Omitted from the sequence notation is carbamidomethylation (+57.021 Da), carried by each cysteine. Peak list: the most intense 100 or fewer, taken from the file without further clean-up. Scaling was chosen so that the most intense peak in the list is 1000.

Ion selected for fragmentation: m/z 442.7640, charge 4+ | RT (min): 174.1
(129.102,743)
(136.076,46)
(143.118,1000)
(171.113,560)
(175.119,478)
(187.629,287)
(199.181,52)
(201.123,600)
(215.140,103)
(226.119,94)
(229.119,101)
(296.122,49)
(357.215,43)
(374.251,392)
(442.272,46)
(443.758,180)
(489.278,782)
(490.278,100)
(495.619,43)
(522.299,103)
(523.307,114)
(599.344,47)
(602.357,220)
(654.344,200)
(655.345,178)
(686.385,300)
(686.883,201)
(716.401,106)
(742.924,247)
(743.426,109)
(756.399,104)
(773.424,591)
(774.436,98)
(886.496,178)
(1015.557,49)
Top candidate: LGLLDKLELGNLDAKR
Conf.: 0.99
PTMs: none
Backbone bonds with an ion: 10 of 15
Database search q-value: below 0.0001
Measured neutral mass: 1767.027 Da
Annotated peaks: 143.118 = a2; 489.278 = y4; 201.123 = int(LD-CO); 773.424 = y7; 171.113 = b2; 175.119 = y1; 374.251 = y3; 686.385 = y12²⁺; 187.629 = y3²⁺; 742.924 = y13²⁺; 602.357 = y5; 686.883 = y12²⁺ isotope; 743.426 = y13²⁺ isotope; 716.401 = y6; 756.399 = y7-NH3; 229.119 = int(LD); 490.278 = y4 isotope; 1015.557 = y9; 357.215 = int(LDK); 495.619 = y13³⁺

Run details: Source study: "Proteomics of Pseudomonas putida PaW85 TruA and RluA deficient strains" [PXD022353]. The biological material was derived from Pseudomonas putida KT2440. The sample: strain: PaW85 (KT2440 isogenic); material: whole cells; genotype: wild type; medium: M9 glucose + casamino acids; time: mid-log phase. Proteins were digested with trypsin. The experiment used LTQ Orbitrap XL as its mass spectrometer.